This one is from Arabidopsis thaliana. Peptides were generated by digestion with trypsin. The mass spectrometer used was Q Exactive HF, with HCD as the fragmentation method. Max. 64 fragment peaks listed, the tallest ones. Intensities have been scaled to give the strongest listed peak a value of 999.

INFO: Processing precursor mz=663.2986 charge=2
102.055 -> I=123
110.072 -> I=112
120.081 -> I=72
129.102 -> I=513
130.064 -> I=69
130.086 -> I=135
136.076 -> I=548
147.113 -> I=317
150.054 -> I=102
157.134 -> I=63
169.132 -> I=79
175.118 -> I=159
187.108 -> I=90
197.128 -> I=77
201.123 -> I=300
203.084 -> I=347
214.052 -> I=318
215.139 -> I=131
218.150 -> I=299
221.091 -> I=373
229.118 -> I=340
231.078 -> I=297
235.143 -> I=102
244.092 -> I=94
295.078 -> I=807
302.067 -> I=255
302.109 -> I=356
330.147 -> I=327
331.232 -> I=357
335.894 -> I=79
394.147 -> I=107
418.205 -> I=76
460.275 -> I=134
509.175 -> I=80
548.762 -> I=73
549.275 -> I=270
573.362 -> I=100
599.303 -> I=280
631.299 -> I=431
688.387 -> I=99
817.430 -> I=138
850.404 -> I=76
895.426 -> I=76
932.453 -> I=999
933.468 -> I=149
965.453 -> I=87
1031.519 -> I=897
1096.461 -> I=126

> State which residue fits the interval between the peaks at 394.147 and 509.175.
The interval measures 115.028 and matches aspartate (D), residue mass 115.027.

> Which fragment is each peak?
* 147.113 = y1
* 218.150 = y2
* 331.232 = y3
* 460.275 = y4
* 573.362 = y5
* 688.387 = y6
* 817.430 = y7
* 932.453 = y8
* 1031.519 = y9
* 295.078 = b2
* 394.147 = b3
* 509.175 = b4
* 129.102 = y1-18
* 130.086 = y1-17
* 201.123 = y2-17
* 231.078 = b2-64
* 330.147 = b3-64
* 631.299 = parent-64(2+)
* 229.118 = int. DL
* 102.055 = imm E

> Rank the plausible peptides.
* M[Oxidation]M[Oxidation]VDEDLELAK, probability 99%

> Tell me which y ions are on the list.
y1, y2, y3, y4, y5, y6, y7, y8 and y9.

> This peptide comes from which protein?
GDP-mannose 4,6 dehydratase 2 (MUR1, P93031), residues 346 to 356; it is shared, with other genes numbering 3.

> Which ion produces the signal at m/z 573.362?
m/z 573.362, ion y5, the last 5 residues (LELAK), charge 1+.